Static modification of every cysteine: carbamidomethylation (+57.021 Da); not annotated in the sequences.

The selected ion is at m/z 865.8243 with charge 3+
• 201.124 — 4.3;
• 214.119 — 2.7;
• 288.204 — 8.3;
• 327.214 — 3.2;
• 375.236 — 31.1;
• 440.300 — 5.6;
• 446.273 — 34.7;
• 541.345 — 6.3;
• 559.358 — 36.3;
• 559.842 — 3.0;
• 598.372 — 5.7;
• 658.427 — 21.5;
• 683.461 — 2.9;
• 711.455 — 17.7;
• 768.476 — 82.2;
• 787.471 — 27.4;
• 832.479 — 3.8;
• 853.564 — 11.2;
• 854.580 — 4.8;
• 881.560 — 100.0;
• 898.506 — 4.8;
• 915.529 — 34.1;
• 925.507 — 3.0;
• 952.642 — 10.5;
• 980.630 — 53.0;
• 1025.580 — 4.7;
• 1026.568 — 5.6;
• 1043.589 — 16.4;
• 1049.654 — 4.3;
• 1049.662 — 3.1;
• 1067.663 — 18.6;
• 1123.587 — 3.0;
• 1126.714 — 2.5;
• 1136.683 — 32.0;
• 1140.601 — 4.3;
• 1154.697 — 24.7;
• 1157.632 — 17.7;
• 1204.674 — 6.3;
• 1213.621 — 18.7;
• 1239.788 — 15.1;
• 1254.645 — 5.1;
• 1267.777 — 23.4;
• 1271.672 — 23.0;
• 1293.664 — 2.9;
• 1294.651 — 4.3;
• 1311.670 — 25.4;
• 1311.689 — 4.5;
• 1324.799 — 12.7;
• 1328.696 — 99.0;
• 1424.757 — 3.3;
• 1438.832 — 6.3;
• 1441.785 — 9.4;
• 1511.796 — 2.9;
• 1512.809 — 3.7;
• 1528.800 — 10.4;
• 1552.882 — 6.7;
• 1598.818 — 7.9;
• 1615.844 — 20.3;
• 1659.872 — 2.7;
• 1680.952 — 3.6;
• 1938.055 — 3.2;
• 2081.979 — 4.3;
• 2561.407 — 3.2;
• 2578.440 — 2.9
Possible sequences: {"RAVITGLGIVSSIGNNQQEVLASLR": 0.99}
Calculated mass: 2594.4504 Da
Precursor error: +0.3 ppm
Bond coverage: 21 of 24
Precursor neutral mass: 2594.451 Da
Interpreted peaks:
- 288.20: y2 +LR
- 375.24: y3 +S
- 446.27: y4 +A
- 559.36: y5 +L
- 658.43: y6 +V
- 787.47: y7 +E
- 915.53: y8 +Q
- 1043.59: y9 +Q
- 1157.63: y10 +N
- 1271.67: y11 +N
- 1328.70: y12 +G
- 1441.79: y13 +I
- 1528.80: y14 +S
- 1615.84: y15 +S
- 327.21: b3 +RAV
- 440.30: b4 +I
- 541.35: b5 +T
- 598.37: b6 +G
- 711.46: b7 +L
- 768.48: b8 +G
- 881.56: b9 +I
- 980.63: b10 +V
- 1067.66: b11 +S
- 1154.70: b12 +S
- 1267.78: b13 +I
- 1324.80: b14 +G
- 1438.83: b15 +N
- 1552.88: b16 +N
- 1680.95: b17 +Q
- 1938.06: b19 +QE
- 898.51: y8-NH3
- 1025.58: y9-H2O
- 1026.57: y9-NH3
- 1140.60: y10-NH3
- 1254.65: y11-NH3
- 1311.67: y12-NH3
- 1424.76: y13-NH3
- 1511.80: y14-NH3
- 1598.82: y15-NH3
- 1049.65: b11-H2O
- 1136.68: b12-H2O
- 683.46: a7
- 853.56: a9
- 1239.79: a13
- 201.12: internal-SI
- 1512.81: y14-NH3 13C

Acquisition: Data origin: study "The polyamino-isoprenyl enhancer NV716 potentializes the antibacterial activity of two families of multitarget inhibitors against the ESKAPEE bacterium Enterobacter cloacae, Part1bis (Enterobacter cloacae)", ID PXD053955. Organism of origin: Enterobacter cloacae. Conditions of this sample: strain: ATCC 23355; material: cell lysate; extract: streptavidin enrichment of click-labelled proteins. The sample was digested using trypsin. Instrument = Q Exactive Plus. The peak lists were processed by MaxQuant, which moves fragments of known charge to their 1+ m/z.